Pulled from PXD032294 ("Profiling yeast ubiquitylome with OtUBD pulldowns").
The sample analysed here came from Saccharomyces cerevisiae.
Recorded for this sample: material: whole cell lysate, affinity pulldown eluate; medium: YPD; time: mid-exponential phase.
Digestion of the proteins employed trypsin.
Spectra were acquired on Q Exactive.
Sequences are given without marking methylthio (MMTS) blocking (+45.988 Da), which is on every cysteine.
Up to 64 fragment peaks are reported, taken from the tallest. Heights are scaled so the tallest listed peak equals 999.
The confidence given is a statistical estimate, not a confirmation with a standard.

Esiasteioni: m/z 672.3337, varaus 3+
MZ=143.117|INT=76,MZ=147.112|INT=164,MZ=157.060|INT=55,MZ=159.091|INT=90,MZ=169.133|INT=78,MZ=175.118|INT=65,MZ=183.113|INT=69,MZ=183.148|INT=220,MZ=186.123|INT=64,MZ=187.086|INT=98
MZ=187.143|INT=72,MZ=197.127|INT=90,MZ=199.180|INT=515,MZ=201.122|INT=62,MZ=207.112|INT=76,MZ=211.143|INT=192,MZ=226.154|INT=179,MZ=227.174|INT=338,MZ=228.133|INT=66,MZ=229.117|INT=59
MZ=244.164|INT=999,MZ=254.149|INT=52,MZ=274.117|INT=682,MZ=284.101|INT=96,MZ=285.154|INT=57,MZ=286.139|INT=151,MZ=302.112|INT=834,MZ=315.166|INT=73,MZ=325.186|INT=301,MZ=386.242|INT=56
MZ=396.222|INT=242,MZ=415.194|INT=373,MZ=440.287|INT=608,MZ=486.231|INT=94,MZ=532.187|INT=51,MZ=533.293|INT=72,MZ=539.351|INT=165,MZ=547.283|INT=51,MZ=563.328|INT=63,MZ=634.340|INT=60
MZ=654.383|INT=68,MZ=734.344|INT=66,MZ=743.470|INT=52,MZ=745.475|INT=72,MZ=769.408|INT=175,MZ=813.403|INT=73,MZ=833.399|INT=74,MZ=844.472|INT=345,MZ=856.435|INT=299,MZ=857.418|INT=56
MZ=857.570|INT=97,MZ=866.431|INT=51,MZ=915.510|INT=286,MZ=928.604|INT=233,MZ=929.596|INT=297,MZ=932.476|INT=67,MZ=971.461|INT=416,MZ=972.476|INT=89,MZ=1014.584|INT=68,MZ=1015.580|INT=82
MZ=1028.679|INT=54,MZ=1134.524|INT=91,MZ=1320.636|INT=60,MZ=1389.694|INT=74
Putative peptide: DWLAPLNAYDSDDVPVPK
Posterior probability: 0.90
Alternative assignments: none
Formula: C92H135N21O30
Share of listed intensity explained: 60%
Measured neutral mass: 2013.979 Da
Identified fragments:
m/z 244.164: y2
m/z 302.112: b2
m/z 274.117: a2
m/z 440.287: y4
m/z 971.461: y9
m/z 415.194: b3
m/z 325.186: int. PLN
m/z 856.435: y8
m/z 396.222: int. APLN
m/z 183.148: int. PL-CO
m/z 211.143: int. PL
m/z 226.154: y2-H2O
m/z 769.408: y7
m/z 539.351: y5
m/z 147.112: y1
m/z 284.101: b2-H2O
m/z 486.231: b4
m/z 1134.524: y10
m/z 159.091: imm. W
m/z 197.127: int. VP
m/z 169.133: int. VP-CO
m/z 654.383: y6
m/z 228.133: int. LN